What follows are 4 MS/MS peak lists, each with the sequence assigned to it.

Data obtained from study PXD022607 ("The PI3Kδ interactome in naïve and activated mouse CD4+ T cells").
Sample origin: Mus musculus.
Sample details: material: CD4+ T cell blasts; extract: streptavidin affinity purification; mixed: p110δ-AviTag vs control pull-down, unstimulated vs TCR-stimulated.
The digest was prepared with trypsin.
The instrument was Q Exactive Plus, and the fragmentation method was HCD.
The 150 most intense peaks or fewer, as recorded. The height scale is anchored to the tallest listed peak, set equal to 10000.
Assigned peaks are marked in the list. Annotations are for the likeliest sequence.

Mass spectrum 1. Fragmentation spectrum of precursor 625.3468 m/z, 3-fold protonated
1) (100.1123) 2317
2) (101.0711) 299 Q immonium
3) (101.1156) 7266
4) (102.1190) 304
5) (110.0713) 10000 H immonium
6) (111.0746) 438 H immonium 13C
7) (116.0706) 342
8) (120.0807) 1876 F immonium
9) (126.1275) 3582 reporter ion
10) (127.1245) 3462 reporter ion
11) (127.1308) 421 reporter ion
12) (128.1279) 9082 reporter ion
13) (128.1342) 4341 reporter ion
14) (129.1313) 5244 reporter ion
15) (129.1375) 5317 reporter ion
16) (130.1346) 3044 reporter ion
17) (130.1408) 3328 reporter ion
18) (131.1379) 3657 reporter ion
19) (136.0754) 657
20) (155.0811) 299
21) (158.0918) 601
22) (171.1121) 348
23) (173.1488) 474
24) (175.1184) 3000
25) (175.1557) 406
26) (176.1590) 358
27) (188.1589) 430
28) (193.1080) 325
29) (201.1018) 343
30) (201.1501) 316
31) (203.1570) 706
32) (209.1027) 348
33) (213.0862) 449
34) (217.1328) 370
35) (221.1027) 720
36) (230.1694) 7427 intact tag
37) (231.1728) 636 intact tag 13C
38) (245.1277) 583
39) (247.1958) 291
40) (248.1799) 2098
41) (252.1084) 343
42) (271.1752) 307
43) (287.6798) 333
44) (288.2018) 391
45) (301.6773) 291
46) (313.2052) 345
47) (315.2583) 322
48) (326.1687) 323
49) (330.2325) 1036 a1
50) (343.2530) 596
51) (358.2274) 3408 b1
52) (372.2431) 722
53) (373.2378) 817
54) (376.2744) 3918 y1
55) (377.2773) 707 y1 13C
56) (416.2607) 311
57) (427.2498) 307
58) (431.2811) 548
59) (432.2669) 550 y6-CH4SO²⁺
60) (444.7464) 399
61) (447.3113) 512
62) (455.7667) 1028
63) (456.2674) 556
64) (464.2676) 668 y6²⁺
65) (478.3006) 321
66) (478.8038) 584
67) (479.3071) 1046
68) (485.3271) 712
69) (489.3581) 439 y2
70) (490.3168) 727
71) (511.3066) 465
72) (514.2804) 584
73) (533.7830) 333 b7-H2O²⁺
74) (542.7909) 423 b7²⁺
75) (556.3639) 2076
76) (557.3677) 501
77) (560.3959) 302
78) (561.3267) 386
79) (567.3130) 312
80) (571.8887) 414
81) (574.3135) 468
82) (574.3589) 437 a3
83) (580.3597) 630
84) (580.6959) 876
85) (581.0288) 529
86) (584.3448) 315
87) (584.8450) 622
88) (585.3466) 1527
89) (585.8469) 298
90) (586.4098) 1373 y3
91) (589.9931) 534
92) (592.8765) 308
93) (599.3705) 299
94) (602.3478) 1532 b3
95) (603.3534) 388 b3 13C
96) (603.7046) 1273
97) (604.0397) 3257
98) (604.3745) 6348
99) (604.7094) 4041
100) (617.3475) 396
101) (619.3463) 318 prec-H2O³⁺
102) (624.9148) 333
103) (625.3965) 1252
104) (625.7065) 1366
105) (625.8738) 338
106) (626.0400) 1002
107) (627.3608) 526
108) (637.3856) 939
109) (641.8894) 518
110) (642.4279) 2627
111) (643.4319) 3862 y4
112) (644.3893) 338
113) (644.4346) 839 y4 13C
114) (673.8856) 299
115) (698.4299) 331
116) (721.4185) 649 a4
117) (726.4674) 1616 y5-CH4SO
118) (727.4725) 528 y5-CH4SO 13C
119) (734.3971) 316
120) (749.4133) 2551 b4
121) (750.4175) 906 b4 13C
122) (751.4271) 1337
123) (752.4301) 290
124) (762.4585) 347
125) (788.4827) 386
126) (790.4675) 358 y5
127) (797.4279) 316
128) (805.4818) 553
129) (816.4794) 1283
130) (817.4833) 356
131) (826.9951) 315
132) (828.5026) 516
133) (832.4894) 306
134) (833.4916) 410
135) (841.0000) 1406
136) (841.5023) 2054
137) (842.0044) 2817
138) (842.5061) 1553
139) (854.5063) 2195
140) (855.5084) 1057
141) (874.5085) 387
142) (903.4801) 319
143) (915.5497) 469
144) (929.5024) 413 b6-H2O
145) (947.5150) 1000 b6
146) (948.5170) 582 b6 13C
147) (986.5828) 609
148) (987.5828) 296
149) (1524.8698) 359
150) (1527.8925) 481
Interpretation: [TMT6plex]-QPFFPTHM[Oxidation]GPIK[TMT6plex], 0.99
Formula: C83[13C]8H138N18[15N]2O20S; Mass error: -7.5 ppm; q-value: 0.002; Taxon: Mus musculus

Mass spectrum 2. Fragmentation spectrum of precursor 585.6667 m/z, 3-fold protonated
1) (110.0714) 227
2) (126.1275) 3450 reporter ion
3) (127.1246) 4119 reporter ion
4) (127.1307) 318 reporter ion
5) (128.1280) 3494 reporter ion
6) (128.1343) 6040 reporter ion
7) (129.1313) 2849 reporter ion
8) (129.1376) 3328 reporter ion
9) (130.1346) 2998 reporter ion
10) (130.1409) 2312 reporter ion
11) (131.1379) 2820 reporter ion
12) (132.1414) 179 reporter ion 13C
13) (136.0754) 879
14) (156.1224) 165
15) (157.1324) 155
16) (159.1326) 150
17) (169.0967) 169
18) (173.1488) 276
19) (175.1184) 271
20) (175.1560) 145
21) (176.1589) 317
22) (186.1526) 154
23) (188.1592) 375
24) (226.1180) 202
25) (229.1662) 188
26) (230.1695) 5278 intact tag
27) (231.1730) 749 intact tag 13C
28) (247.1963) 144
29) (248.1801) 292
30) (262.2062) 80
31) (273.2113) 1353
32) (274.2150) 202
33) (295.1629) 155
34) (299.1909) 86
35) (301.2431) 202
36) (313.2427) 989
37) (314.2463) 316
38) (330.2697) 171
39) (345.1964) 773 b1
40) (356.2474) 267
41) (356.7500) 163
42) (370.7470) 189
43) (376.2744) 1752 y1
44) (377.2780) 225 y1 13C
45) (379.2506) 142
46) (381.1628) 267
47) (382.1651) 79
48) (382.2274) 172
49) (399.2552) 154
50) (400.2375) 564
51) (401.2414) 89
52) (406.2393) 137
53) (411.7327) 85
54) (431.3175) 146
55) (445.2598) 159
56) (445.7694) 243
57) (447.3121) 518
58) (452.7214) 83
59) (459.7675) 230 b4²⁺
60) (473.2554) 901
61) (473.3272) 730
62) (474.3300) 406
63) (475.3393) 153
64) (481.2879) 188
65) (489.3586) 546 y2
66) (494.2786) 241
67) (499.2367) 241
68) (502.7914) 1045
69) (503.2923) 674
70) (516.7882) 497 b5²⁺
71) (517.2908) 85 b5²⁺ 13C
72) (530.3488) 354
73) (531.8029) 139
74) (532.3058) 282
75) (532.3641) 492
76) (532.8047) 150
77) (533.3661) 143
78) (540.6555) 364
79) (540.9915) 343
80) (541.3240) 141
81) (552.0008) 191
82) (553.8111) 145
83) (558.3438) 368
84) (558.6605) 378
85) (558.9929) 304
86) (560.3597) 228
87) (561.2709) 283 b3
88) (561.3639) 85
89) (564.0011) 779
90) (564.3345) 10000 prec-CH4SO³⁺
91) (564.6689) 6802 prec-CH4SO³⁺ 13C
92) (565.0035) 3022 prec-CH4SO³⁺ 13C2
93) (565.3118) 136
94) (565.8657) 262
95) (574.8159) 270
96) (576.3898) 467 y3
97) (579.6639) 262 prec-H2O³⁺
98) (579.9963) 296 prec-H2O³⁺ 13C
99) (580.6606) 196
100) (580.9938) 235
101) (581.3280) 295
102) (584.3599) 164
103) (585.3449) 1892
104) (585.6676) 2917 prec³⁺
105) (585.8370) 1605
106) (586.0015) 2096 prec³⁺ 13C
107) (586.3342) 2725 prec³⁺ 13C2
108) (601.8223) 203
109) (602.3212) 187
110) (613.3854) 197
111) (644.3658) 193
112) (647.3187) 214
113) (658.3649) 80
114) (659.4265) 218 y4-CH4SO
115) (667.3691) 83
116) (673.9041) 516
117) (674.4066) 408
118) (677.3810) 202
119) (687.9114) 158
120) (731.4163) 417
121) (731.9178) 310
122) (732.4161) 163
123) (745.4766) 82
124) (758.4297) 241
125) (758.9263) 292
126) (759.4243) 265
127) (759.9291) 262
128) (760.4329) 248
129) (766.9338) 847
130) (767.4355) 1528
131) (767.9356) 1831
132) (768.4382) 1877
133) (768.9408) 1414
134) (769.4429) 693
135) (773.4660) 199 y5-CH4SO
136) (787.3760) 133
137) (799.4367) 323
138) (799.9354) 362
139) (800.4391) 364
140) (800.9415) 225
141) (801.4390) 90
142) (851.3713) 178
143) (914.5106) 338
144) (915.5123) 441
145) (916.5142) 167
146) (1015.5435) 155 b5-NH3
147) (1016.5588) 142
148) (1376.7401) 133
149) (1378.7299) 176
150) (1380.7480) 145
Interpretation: [TMT6plex]-DSEK[TMT6plex]NM[Oxidation]SIK[TMT6plex], 0.90
Formula: C66[13C]12H134N15[15N]3O24S; Mass error: -4.0 ppm; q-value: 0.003; Taxon: Mus musculus

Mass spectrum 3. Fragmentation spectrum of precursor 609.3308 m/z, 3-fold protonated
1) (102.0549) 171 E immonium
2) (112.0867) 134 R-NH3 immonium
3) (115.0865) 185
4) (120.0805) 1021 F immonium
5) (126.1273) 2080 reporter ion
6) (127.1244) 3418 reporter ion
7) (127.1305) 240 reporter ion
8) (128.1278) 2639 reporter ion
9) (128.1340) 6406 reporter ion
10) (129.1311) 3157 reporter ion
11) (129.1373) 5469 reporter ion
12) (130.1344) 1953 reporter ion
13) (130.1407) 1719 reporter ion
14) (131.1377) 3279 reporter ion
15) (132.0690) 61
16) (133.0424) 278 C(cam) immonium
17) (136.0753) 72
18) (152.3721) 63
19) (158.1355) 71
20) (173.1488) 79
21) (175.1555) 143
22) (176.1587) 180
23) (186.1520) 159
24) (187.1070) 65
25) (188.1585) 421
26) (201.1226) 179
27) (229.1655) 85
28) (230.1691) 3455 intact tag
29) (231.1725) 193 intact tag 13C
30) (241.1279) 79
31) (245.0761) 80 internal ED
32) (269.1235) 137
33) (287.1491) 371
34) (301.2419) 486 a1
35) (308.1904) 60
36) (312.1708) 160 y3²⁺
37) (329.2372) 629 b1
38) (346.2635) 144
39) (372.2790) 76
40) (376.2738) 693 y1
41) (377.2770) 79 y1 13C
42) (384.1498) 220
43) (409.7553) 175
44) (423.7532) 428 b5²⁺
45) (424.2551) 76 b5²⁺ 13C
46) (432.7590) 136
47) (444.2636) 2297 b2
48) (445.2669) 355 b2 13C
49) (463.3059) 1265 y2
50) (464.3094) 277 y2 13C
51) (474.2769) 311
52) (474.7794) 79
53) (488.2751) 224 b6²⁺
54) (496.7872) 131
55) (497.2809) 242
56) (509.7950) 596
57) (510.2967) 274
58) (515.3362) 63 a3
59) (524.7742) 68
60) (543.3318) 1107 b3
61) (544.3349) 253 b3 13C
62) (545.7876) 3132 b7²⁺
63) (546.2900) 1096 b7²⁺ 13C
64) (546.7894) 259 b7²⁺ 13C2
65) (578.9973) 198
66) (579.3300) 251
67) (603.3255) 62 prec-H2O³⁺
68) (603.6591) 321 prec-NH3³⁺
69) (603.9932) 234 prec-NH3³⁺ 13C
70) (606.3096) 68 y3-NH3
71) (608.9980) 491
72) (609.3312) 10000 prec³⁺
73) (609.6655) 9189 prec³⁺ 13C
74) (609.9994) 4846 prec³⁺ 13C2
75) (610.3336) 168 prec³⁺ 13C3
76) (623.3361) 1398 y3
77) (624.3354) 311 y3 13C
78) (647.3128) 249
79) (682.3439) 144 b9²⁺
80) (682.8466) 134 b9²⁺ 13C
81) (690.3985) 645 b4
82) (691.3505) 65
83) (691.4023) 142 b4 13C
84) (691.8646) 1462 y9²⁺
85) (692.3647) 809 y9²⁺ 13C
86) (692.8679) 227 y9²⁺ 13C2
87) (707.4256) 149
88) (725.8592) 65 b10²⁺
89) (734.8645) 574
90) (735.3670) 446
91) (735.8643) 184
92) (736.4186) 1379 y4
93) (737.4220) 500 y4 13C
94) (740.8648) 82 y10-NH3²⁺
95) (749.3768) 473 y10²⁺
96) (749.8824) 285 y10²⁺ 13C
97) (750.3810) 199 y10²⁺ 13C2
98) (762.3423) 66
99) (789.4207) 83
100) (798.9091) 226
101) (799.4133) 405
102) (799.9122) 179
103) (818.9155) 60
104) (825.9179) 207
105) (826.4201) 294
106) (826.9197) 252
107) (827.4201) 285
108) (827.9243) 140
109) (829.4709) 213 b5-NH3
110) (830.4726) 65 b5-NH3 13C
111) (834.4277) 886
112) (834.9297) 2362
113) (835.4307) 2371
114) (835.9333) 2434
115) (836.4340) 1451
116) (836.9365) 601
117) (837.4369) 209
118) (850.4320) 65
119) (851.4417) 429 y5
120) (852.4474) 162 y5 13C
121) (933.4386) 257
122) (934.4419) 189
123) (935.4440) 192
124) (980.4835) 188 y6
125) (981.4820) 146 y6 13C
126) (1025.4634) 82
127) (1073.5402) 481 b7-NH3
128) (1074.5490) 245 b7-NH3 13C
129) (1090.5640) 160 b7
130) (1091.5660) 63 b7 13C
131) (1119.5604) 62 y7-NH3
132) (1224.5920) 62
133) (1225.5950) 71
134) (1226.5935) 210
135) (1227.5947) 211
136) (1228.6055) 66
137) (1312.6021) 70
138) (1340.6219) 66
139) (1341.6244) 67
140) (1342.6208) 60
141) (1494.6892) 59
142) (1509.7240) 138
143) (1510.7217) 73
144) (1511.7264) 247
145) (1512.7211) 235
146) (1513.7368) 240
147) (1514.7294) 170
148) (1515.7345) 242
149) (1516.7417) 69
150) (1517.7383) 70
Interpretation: [TMT6plex]-VDVFREDLC[Carbamidomethyl]SK[TMT6plex], 0.99
Formula: C74[13C]8H134N18[15N]2O24S; Mass error: -5.7 ppm; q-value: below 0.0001; Taxon: Mus musculus

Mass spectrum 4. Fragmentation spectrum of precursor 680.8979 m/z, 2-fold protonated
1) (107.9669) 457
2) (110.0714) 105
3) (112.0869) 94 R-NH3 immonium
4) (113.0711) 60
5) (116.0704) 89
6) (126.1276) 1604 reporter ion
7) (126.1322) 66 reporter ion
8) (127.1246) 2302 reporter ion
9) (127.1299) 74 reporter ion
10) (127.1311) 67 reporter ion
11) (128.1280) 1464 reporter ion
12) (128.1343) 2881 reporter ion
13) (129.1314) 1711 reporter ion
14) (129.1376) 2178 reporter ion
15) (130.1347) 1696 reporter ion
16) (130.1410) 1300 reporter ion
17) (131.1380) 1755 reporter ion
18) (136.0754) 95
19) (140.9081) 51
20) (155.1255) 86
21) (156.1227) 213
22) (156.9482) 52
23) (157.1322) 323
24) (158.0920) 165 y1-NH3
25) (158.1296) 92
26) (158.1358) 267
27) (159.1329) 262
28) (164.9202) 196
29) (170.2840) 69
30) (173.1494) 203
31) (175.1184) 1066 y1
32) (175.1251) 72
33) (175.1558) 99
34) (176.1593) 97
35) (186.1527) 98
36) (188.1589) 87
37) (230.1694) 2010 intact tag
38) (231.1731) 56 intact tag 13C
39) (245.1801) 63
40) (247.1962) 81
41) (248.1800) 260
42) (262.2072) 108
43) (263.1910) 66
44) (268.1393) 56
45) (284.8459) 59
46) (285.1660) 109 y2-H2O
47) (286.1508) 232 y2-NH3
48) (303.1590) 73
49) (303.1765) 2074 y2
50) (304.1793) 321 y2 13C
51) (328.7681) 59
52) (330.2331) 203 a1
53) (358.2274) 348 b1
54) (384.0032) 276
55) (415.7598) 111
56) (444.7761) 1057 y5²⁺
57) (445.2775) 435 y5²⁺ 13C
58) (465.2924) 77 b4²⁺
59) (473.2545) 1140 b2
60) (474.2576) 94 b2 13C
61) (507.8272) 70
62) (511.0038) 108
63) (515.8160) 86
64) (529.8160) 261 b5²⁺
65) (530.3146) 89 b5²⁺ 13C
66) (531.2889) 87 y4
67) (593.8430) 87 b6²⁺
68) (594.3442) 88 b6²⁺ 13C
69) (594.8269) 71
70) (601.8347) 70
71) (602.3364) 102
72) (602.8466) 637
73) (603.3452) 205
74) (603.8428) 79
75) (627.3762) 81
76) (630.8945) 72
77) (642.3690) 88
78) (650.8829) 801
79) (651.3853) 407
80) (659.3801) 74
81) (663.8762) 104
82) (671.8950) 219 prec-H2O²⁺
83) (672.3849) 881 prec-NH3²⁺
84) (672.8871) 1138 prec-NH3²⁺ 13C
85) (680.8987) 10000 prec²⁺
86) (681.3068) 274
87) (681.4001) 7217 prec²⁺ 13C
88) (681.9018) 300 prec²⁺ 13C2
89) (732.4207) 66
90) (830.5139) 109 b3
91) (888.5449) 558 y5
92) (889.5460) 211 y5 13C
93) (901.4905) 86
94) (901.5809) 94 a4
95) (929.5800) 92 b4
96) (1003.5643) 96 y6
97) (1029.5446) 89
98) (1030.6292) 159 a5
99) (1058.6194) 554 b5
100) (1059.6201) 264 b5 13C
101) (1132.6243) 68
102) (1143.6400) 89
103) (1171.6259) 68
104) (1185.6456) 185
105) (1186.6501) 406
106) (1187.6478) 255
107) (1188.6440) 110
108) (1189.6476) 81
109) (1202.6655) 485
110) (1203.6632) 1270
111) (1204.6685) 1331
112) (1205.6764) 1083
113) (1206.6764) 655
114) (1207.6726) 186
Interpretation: [TMT6plex]-QDK[TMT6plex]VEQR, 0.99
Formula: C52[13C]8H103N15[15N]2O18; Mass error: -4.7 ppm; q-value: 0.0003; Taxon: Mus musculus